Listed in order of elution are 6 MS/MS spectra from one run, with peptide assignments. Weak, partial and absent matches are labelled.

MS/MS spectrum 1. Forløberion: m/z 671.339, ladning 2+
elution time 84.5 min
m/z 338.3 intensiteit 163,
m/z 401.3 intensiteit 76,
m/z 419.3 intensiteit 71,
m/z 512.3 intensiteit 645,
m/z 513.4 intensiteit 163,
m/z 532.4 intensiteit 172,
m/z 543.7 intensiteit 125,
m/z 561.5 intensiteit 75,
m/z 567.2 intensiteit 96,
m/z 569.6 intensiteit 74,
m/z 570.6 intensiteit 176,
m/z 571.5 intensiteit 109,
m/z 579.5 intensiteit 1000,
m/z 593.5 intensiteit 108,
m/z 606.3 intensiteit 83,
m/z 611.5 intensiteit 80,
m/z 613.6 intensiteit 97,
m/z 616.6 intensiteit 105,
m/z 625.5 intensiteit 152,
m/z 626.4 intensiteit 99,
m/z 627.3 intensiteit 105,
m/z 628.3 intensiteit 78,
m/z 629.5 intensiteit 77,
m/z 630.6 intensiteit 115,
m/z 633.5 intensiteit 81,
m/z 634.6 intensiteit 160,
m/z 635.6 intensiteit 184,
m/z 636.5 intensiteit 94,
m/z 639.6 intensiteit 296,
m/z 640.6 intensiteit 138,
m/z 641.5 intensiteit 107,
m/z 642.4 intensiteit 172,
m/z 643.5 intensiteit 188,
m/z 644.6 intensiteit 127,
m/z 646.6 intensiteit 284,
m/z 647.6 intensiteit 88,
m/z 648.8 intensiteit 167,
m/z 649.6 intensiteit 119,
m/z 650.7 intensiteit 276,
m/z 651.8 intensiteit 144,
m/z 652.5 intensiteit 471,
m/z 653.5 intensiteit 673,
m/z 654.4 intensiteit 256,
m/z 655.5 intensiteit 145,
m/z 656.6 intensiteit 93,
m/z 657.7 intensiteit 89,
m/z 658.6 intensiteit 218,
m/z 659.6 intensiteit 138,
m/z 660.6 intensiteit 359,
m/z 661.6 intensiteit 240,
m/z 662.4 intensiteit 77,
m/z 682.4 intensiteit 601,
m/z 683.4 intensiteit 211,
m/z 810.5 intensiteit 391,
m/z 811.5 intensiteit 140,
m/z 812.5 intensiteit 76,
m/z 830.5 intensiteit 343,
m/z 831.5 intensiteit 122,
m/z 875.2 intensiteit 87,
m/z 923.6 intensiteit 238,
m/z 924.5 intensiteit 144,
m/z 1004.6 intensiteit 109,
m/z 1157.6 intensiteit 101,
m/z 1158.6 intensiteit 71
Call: AISM[Oxidation]LQGLC[Propionamide]YR [90%]
Annotation:
m/z 338.3 intensiteit 163 y2,
m/z 401.3 intensiteit 76 b4-H2O,
m/z 419.3 intensiteit 71 b4,
m/z 512.3 intensiteit 645 y3,
m/z 513.4 intensiteit 163 y3+i,
m/z 532.4 intensiteit 172 b5,
m/z 543.7 intensiteit 125 n/a,
m/z 561.5 intensiteit 75 n/a,
m/z 567.2 intensiteit 96 n/a,
m/z 569.6 intensiteit 74 n/a,
m/z 570.6 intensiteit 176 n/a,
m/z 571.5 intensiteit 109 n/a,
m/z 579.5 intensiteit 1000 y9²⁺,
m/z 593.5 intensiteit 108 n/a,
m/z 606.3 intensiteit 83 n/a,
m/z 611.5 intensiteit 80 n/a,
m/z 613.6 intensiteit 97 n/a,
m/z 616.6 intensiteit 105 n/a,
m/z 625.5 intensiteit 152 y4,
m/z 626.4 intensiteit 99 n/a,
m/z 627.3 intensiteit 105 n/a,
m/z 628.3 intensiteit 78 n/a,
m/z 629.5 intensiteit 77 n/a,
m/z 630.6 intensiteit 115 n/a,
m/z 633.5 intensiteit 81 n/a,
m/z 634.6 intensiteit 160 n/a,
m/z 635.6 intensiteit 184 n/a,
m/z 636.5 intensiteit 94 n/a,
m/z 639.6 intensiteit 296 n/a,
m/z 640.6 intensiteit 138 n/a,
m/z 641.5 intensiteit 107 n/a,
m/z 642.4 intensiteit 172 b6-H2O,
m/z 643.5 intensiteit 188 n/a,
m/z 644.6 intensiteit 127 n/a,
m/z 646.6 intensiteit 284 n/a,
m/z 647.6 intensiteit 88 n/a,
m/z 648.8 intensiteit 167 n/a,
m/z 649.6 intensiteit 119 n/a,
m/z 650.7 intensiteit 276 n/a,
m/z 651.8 intensiteit 144 n/a,
m/z 652.5 intensiteit 471 n/a,
m/z 653.5 intensiteit 673 n/a,
m/z 654.4 intensiteit 256 n/a,
m/z 655.5 intensiteit 145 n/a,
m/z 656.6 intensiteit 93 n/a,
m/z 657.7 intensiteit 89 n/a,
m/z 658.6 intensiteit 218 n/a,
m/z 659.6 intensiteit 138 n/a,
m/z 660.6 intensiteit 359 b6,
m/z 661.6 intensiteit 240 n/a,
m/z 662.4 intensiteit 77 n/a,
m/z 682.4 intensiteit 601 y5,
m/z 683.4 intensiteit 211 y5+i,
m/z 810.5 intensiteit 391 y6,
m/z 811.5 intensiteit 140 y6+i,
m/z 812.5 intensiteit 76 n/a,
m/z 830.5 intensiteit 343 b8,
m/z 831.5 intensiteit 122 b8+i,
m/z 875.2 intensiteit 87 n/a,
m/z 923.6 intensiteit 238 y7,
m/z 924.5 intensiteit 144 y7+i,
m/z 1004.6 intensiteit 109 b9,
m/z 1157.6 intensiteit 101 y9,
m/z 1158.6 intensiteit 71 y9+i

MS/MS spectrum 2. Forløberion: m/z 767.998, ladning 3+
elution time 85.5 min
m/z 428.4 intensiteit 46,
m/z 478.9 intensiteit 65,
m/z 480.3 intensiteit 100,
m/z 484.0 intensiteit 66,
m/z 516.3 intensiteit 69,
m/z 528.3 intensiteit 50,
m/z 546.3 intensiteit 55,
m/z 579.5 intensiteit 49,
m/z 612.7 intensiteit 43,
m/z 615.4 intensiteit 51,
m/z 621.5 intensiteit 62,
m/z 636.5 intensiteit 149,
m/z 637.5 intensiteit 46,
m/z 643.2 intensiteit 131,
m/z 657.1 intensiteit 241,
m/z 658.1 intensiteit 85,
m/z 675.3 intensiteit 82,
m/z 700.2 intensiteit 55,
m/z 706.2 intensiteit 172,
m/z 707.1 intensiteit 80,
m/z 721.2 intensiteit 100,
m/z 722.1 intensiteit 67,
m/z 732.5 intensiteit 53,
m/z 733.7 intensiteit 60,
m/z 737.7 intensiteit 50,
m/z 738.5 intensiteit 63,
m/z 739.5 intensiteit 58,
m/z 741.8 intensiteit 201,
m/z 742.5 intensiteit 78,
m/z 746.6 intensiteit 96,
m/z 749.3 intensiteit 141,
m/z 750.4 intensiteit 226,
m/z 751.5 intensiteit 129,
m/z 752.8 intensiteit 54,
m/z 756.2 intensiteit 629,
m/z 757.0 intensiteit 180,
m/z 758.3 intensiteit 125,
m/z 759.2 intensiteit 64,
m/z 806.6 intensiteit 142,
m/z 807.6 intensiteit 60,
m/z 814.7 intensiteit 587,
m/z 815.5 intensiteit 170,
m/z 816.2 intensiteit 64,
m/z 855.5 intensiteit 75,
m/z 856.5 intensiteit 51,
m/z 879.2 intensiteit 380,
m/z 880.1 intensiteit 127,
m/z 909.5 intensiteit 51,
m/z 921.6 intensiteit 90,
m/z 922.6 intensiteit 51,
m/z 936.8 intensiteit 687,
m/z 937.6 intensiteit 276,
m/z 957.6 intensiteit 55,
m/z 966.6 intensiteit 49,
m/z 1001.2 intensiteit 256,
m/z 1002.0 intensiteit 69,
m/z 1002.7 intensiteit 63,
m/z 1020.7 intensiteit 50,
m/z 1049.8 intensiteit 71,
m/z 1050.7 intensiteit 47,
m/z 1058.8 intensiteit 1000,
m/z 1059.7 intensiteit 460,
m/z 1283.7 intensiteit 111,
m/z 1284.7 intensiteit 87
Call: no peptide assigned

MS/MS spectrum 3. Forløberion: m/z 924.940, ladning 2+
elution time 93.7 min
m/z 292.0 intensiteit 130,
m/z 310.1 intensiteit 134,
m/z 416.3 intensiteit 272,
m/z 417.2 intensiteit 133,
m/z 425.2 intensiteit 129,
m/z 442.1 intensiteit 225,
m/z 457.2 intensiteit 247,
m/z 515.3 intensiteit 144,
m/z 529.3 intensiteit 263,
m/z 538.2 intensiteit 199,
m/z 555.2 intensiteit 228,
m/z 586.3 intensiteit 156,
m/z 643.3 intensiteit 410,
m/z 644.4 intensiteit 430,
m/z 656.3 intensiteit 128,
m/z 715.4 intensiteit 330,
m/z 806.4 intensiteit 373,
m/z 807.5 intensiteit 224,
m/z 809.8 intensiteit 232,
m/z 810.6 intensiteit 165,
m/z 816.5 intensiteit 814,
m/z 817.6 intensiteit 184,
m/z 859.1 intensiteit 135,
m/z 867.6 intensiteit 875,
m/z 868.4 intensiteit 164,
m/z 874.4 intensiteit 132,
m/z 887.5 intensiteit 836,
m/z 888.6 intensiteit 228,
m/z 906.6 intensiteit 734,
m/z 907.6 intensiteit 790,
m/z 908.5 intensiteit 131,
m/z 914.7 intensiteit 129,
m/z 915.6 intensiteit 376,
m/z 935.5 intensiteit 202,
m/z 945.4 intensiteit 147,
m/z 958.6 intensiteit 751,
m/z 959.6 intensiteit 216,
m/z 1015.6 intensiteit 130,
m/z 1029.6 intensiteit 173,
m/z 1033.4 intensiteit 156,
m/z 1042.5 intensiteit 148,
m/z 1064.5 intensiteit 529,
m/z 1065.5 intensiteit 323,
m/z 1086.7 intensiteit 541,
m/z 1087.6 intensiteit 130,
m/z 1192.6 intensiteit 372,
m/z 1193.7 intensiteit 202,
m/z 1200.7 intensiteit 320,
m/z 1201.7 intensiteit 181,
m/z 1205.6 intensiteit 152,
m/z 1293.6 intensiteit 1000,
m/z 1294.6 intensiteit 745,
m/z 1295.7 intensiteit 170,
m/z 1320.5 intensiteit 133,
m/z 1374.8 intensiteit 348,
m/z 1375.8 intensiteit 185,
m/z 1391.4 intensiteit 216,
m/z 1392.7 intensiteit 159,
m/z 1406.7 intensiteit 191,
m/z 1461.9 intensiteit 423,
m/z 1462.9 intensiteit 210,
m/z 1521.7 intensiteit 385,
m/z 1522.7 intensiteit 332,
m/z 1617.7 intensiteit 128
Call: C[Carbamidomethyl]GGLSC[Propionamide]NGAAATADLALGR [90%]
Annotation:
m/z 292.0 intensiteit 130 n/a,
m/z 310.1 intensiteit 134 n/a,
m/z 416.3 intensiteit 272 y4,
m/z 417.2 intensiteit 133 n/a,
m/z 425.2 intensiteit 129 n/a,
m/z 442.1 intensiteit 225 n/a,
m/z 457.2 intensiteit 247 b5-H2O,
m/z 515.3 intensiteit 144 y11²⁺,
m/z 529.3 intensiteit 263 y5,
m/z 538.2 intensiteit 199 n/a,
m/z 555.2 intensiteit 228 n/a,
m/z 586.3 intensiteit 156 n/a,
m/z 643.3 intensiteit 410 n/a,
m/z 644.4 intensiteit 430 y6,
m/z 656.3 intensiteit 128 n/a,
m/z 715.4 intensiteit 330 y7,
m/z 806.4 intensiteit 373 n/a,
m/z 807.5 intensiteit 224 n/a,
m/z 809.8 intensiteit 232 n/a,
m/z 810.6 intensiteit 165 n/a,
m/z 816.5 intensiteit 814 y8,
m/z 817.6 intensiteit 184 y8+i,
m/z 859.1 intensiteit 135 n/a,
m/z 867.6 intensiteit 875 n/a,
m/z 868.4 intensiteit 164 n/a,
m/z 874.4 intensiteit 132 n/a,
m/z 887.5 intensiteit 836 y9,
m/z 888.6 intensiteit 228 y9+i,
m/z 906.6 intensiteit 734 n/a,
m/z 907.6 intensiteit 790 n/a,
m/z 908.5 intensiteit 131 n/a,
m/z 914.7 intensiteit 129 n/a,
m/z 915.6 intensiteit 376 precursor-H2O²⁺,
m/z 935.5 intensiteit 202 n/a,
m/z 945.4 intensiteit 147 b10-NH3,
m/z 958.6 intensiteit 751 y10,
m/z 959.6 intensiteit 216 y10+i,
m/z 1015.6 intensiteit 130 n/a,
m/z 1029.6 intensiteit 173 y11,
m/z 1033.4 intensiteit 156 b11,
m/z 1042.5 intensiteit 148 n/a,
m/z 1064.5 intensiteit 529 n/a,
m/z 1065.5 intensiteit 323 n/a,
m/z 1086.7 intensiteit 541 y12,
m/z 1087.6 intensiteit 130 y12+i,
m/z 1192.6 intensiteit 372 n/a,
m/z 1193.7 intensiteit 202 n/a,
m/z 1200.7 intensiteit 320 y13,
m/z 1201.7 intensiteit 181 y13+i,
m/z 1205.6 intensiteit 152 b13,
m/z 1293.6 intensiteit 1000 n/a,
m/z 1294.6 intensiteit 745 n/a,
m/z 1295.7 intensiteit 170 n/a,
m/z 1320.5 intensiteit 133 b14,
m/z 1374.8 intensiteit 348 y14,
m/z 1375.8 intensiteit 185 y14+i,
m/z 1391.4 intensiteit 216 n/a,
m/z 1392.7 intensiteit 159 n/a,
m/z 1406.7 intensiteit 191 n/a,
m/z 1461.9 intensiteit 423 y15,
m/z 1462.9 intensiteit 210 y15+i,
m/z 1521.7 intensiteit 385 n/a,
m/z 1522.7 intensiteit 332 n/a,
m/z 1617.7 intensiteit 128 b17

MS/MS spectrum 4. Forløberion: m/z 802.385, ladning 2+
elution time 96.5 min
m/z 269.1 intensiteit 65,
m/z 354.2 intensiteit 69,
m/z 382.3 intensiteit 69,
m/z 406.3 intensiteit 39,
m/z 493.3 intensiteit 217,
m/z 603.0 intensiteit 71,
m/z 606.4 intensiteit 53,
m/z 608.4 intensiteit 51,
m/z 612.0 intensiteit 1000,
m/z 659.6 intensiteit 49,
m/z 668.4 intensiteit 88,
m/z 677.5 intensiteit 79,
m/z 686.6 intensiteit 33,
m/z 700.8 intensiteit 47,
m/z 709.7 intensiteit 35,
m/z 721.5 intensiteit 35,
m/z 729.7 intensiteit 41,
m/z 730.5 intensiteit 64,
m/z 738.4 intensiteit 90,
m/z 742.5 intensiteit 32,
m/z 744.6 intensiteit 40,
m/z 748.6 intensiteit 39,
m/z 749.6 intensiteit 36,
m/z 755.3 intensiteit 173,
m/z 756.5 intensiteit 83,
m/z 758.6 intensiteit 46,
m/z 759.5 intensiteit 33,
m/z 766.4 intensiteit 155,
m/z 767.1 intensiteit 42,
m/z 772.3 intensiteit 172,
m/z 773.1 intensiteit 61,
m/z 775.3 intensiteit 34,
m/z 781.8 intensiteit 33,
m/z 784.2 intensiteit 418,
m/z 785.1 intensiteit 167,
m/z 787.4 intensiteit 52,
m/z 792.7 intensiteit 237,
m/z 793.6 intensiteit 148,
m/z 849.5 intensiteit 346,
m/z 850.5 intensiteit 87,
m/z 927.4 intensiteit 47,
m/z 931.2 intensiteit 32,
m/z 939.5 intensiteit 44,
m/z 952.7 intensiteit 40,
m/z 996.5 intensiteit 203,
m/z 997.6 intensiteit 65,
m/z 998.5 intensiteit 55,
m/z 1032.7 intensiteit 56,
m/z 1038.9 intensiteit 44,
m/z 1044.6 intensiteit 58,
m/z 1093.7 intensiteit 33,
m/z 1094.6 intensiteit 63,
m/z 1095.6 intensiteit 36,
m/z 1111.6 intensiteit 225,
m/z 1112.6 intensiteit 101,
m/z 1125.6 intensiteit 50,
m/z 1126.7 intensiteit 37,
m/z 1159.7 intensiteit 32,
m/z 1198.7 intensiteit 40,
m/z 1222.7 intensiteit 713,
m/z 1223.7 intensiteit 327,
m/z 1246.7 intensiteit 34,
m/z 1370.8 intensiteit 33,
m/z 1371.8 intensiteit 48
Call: N[Ammonia-loss]GNLPEFGDAISTASK [35%] / NGN[Ammonia-loss]LPEFGDAISTASK [35%]
Too few site-determining ions to place the modification firmly.
Annotation for the leading candidate:
m/z 269.1 intensiteit 65 b3,
m/z 354.2 intensiteit 69 a4,
m/z 382.3 intensiteit 69 b4,
m/z 406.3 intensiteit 39 y4,
m/z 493.3 intensiteit 217 y5,
m/z 603.0 intensiteit 71 n/a,
m/z 606.4 intensiteit 53 y6,
m/z 608.4 intensiteit 51 b6,
m/z 612.0 intensiteit 1000 y12²⁺,
m/z 659.6 intensiteit 49 n/a,
m/z 668.4 intensiteit 88 y13²⁺,
m/z 677.5 intensiteit 79 y7,
m/z 686.6 intensiteit 33 n/a,
m/z 700.8 intensiteit 47 n/a,
m/z 709.7 intensiteit 35 n/a,
m/z 721.5 intensiteit 35 n/a,
m/z 729.7 intensiteit 41 n/a,
m/z 730.5 intensiteit 64 n/a,
m/z 738.4 intensiteit 90 b7-NH3,
m/z 742.5 intensiteit 32 n/a,
m/z 744.6 intensiteit 40 n/a,
m/z 748.6 intensiteit 39 n/a,
m/z 749.6 intensiteit 36 n/a,
m/z 755.3 intensiteit 173 b7,
m/z 756.5 intensiteit 83 n/a,
m/z 758.6 intensiteit 46 n/a,
m/z 759.5 intensiteit 33 n/a,
m/z 766.4 intensiteit 155 n/a,
m/z 767.1 intensiteit 42 n/a,
m/z 772.3 intensiteit 172 n/a,
m/z 773.1 intensiteit 61 n/a,
m/z 775.3 intensiteit 34 n/a,
m/z 781.8 intensiteit 33 n/a,
m/z 784.2 intensiteit 418 n/a,
m/z 785.1 intensiteit 167 n/a,
m/z 787.4 intensiteit 52 n/a,
m/z 792.7 intensiteit 237 n/a,
m/z 793.6 intensiteit 148 n/a,
m/z 849.5 intensiteit 346 y9,
m/z 850.5 intensiteit 87 y9+i,
m/z 927.4 intensiteit 47 b9,
m/z 931.2 intensiteit 32 n/a,
m/z 939.5 intensiteit 44 n/a,
m/z 952.7 intensiteit 40 n/a,
m/z 996.5 intensiteit 203 y10,
m/z 997.6 intensiteit 65 y10+i,
m/z 998.5 intensiteit 55 b10,
m/z 1032.7 intensiteit 56 n/a,
m/z 1038.9 intensiteit 44 n/a,
m/z 1044.6 intensiteit 58 n/a,
m/z 1093.7 intensiteit 33 b11-H2O,
m/z 1094.6 intensiteit 63 b11-NH3,
m/z 1095.6 intensiteit 36 b11-NH3+i,
m/z 1111.6 intensiteit 225 b11,
m/z 1112.6 intensiteit 101 b11+i,
m/z 1125.6 intensiteit 50 y11,
m/z 1126.7 intensiteit 37 y11+i,
m/z 1159.7 intensiteit 32 n/a,
m/z 1198.7 intensiteit 40 b12,
m/z 1222.7 intensiteit 713 y12,
m/z 1223.7 intensiteit 327 y12+i,
m/z 1246.7 intensiteit 34 n/a,
m/z 1370.8 intensiteit 33 b14,
m/z 1371.8 intensiteit 48 n/a

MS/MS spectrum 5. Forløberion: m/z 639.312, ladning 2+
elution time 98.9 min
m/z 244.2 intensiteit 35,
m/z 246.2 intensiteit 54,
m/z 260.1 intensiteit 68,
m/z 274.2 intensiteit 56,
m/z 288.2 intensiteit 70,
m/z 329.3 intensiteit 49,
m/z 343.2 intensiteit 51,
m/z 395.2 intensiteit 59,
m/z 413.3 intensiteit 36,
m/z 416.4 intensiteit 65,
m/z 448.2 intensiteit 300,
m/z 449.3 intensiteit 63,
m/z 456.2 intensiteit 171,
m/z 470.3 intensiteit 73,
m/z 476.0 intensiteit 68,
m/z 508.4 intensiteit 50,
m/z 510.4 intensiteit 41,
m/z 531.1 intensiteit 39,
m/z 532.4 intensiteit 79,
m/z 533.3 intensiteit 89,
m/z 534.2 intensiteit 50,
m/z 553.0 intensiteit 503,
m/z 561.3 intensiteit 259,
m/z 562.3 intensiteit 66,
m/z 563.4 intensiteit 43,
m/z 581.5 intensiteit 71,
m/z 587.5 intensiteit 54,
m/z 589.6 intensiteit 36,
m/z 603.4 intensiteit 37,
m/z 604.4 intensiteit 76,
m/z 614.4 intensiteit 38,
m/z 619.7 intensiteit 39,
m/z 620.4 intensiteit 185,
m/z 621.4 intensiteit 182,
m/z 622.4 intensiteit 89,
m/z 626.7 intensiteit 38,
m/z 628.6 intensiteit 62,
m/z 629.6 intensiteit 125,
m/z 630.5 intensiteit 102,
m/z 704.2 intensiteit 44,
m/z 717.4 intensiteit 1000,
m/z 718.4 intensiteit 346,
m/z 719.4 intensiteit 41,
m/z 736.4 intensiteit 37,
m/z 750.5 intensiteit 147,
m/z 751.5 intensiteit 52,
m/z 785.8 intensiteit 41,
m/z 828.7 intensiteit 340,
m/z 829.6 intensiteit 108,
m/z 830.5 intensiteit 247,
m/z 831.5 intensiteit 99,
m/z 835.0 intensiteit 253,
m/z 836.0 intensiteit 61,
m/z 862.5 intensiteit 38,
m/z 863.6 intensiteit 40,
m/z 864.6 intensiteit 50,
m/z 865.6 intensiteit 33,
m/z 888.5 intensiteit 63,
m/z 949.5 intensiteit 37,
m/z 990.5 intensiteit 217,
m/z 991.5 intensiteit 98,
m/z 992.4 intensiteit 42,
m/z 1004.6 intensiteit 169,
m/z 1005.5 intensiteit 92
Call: C[Propionamide]LC[Carbamidomethyl]LPGFSGPR [70%]
Annotation:
m/z 244.2 intensiteit 35 n/a,
m/z 246.2 intensiteit 54 n/a,
m/z 260.1 intensiteit 68 a2,
m/z 274.2 intensiteit 56 n/a,
m/z 288.2 intensiteit 70 b2,
m/z 329.3 intensiteit 49 y3,
m/z 343.2 intensiteit 51 n/a,
m/z 395.2 intensiteit 59 n/a,
m/z 413.3 intensiteit 36 n/a,
m/z 416.4 intensiteit 65 n/a,
m/z 448.2 intensiteit 300 b3,
m/z 449.3 intensiteit 63 b3+i,
m/z 456.2 intensiteit 171 n/a,
m/z 470.3 intensiteit 73 n/a,
m/z 476.0 intensiteit 68 n/a,
m/z 508.4 intensiteit 50 n/a,
m/z 510.4 intensiteit 41 n/a,
m/z 531.1 intensiteit 39 n/a,
m/z 532.4 intensiteit 79 n/a,
m/z 533.3 intensiteit 89 a4,
m/z 534.2 intensiteit 50 n/a,
m/z 553.0 intensiteit 503 n/a,
m/z 561.3 intensiteit 259 b4,
m/z 562.3 intensiteit 66 b4+i,
m/z 563.4 intensiteit 43 n/a,
m/z 581.5 intensiteit 71 n/a,
m/z 587.5 intensiteit 54 n/a,
m/z 589.6 intensiteit 36 n/a,
m/z 603.4 intensiteit 37 y6-NH3,
m/z 604.4 intensiteit 76 n/a,
m/z 614.4 intensiteit 38 n/a,
m/z 619.7 intensiteit 39 n/a,
m/z 620.4 intensiteit 185 y6,
m/z 621.4 intensiteit 182 n/a,
m/z 622.4 intensiteit 89 n/a,
m/z 626.7 intensiteit 38 n/a,
m/z 628.6 intensiteit 62 n/a,
m/z 629.6 intensiteit 125 n/a,
m/z 630.5 intensiteit 102 n/a,
m/z 704.2 intensiteit 44 n/a,
m/z 717.4 intensiteit 1000 y7,
m/z 718.4 intensiteit 346 y7+i,
m/z 719.4 intensiteit 41 n/a,
m/z 736.4 intensiteit 37 n/a,
m/z 750.5 intensiteit 147 n/a,
m/z 751.5 intensiteit 52 n/a,
m/z 785.8 intensiteit 41 n/a,
m/z 828.7 intensiteit 340 n/a,
m/z 829.6 intensiteit 108 n/a,
m/z 830.5 intensiteit 247 y8,
m/z 831.5 intensiteit 99 y8+i,
m/z 835.0 intensiteit 253 n/a,
m/z 836.0 intensiteit 61 n/a,
m/z 862.5 intensiteit 38 b7,
m/z 863.6 intensiteit 40 n/a,
m/z 864.6 intensiteit 50 n/a,
m/z 865.6 intensiteit 33 n/a,
m/z 888.5 intensiteit 63 n/a,
m/z 949.5 intensiteit 37 b8,
m/z 990.5 intensiteit 217 y9,
m/z 991.5 intensiteit 98 y9+i,
m/z 992.4 intensiteit 42 n/a,
m/z 1004.6 intensiteit 169 n/a,
m/z 1005.5 intensiteit 92 n/a

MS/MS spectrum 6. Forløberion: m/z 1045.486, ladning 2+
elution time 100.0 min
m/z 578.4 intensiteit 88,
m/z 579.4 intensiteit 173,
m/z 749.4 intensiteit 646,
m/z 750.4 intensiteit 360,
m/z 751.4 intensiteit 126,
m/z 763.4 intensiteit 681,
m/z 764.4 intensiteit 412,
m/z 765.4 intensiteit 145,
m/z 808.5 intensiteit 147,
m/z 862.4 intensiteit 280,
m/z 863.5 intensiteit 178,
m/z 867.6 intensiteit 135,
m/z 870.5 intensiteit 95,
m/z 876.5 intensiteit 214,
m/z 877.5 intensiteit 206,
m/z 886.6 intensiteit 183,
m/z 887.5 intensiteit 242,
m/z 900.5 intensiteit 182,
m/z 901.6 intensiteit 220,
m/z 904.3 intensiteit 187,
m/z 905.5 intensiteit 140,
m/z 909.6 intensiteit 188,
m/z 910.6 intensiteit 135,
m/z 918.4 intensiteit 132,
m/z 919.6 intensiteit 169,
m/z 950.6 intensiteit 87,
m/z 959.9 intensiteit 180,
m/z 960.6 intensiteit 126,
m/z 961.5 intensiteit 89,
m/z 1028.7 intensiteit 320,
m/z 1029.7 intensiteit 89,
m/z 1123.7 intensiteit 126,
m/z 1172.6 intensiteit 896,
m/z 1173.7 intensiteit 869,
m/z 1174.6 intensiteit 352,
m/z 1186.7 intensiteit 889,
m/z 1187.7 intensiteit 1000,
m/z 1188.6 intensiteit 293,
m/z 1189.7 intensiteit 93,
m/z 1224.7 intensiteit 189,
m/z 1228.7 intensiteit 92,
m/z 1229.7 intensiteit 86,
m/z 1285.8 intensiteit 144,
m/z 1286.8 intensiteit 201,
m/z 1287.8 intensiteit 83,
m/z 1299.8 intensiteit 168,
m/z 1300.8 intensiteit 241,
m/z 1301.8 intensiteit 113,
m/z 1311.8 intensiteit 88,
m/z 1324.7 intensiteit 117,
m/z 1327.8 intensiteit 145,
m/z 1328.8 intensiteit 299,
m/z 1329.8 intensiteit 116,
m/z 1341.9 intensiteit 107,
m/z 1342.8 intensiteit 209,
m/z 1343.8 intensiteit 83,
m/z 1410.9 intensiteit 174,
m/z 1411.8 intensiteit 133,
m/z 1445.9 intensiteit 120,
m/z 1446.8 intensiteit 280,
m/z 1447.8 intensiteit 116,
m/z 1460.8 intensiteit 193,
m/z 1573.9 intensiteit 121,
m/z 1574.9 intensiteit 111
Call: ATGQC[Carbamidomethyl]LC[Propionamide]LPNVIGQNC[Carbamidomethyl]DR [35%]
Annotation:
m/z 578.4 intensiteit 88 n/a,
m/z 579.4 intensiteit 173 n/a,
m/z 749.4 intensiteit 646 y6,
m/z 750.4 intensiteit 360 y6+i,
m/z 751.4 intensiteit 126 n/a,
m/z 763.4 intensiteit 681 n/a,
m/z 764.4 intensiteit 412 n/a,
m/z 765.4 intensiteit 145 n/a,
m/z 808.5 intensiteit 147 n/a,
m/z 862.4 intensiteit 280 y7,
m/z 863.5 intensiteit 178 y7+i,
m/z 867.6 intensiteit 135 n/a,
m/z 870.5 intensiteit 95 n/a,
m/z 876.5 intensiteit 214 n/a,
m/z 877.5 intensiteit 206 n/a,
m/z 886.6 intensiteit 183 n/a,
m/z 887.5 intensiteit 242 n/a,
m/z 900.5 intensiteit 182 b8-H2O,
m/z 901.6 intensiteit 220 b8-NH3,
m/z 904.3 intensiteit 187 n/a,
m/z 905.5 intensiteit 140 n/a,
m/z 909.6 intensiteit 188 n/a,
m/z 910.6 intensiteit 135 n/a,
m/z 918.4 intensiteit 132 b8,
m/z 919.6 intensiteit 169 n/a,
m/z 950.6 intensiteit 87 n/a,
m/z 959.9 intensiteit 180 n/a,
m/z 960.6 intensiteit 126 n/a,
m/z 961.5 intensiteit 89 n/a,
m/z 1028.7 intensiteit 320 n/a,
m/z 1029.7 intensiteit 89 n/a,
m/z 1123.7 intensiteit 126 n/a,
m/z 1172.6 intensiteit 896 y10,
m/z 1173.7 intensiteit 869 n/a,
m/z 1174.6 intensiteit 352 n/a,
m/z 1186.7 intensiteit 889 n/a,
m/z 1187.7 intensiteit 1000 n/a,
m/z 1188.6 intensiteit 293 n/a,
m/z 1189.7 intensiteit 93 n/a,
m/z 1224.7 intensiteit 189 n/a,
m/z 1228.7 intensiteit 92 b11,
m/z 1229.7 intensiteit 86 b11+i,
m/z 1285.8 intensiteit 144 y11,
m/z 1286.8 intensiteit 201 n/a,
m/z 1287.8 intensiteit 83 n/a,
m/z 1299.8 intensiteit 168 n/a,
m/z 1300.8 intensiteit 241 n/a,
m/z 1301.8 intensiteit 113 n/a,
m/z 1311.8 intensiteit 88 n/a,
m/z 1324.7 intensiteit 117 b12-NH3,
m/z 1327.8 intensiteit 145 n/a,
m/z 1328.8 intensiteit 299 n/a,
m/z 1329.8 intensiteit 116 n/a,
m/z 1341.9 intensiteit 107 b12,
m/z 1342.8 intensiteit 209 n/a,
m/z 1343.8 intensiteit 83 n/a,
m/z 1410.9 intensiteit 174 n/a,
m/z 1411.8 intensiteit 133 n/a,
m/z 1445.9 intensiteit 120 n/a,
m/z 1446.8 intensiteit 280 n/a,
m/z 1447.8 intensiteit 116 n/a,
m/z 1460.8 intensiteit 193 n/a,
m/z 1573.9 intensiteit 121 n/a,
m/z 1574.9 intensiteit 111 n/a

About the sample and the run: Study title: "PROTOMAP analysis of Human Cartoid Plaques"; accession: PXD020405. The sample was taken from Homo sapiens. The study compares the proteome of ruptured (ulcerated) regions of human carotid atherosclerotic plaques with stable plaque tissue from the same specimens, using the PROTOMAP approach. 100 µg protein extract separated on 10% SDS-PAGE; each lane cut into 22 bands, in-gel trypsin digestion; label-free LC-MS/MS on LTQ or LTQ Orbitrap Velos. Sample details: material: carotid atherosclerotic plaque tissue; clinical group: carotid atherosclerosis; method: SDS-PAGE in-gel tryptic digest, label-free LC-MS/MS; fraction: gel band 2. Enzyme used for proteolysis: trypsin. Fragmentation mode: CID. Fragment tolerance: 0.5 m/z.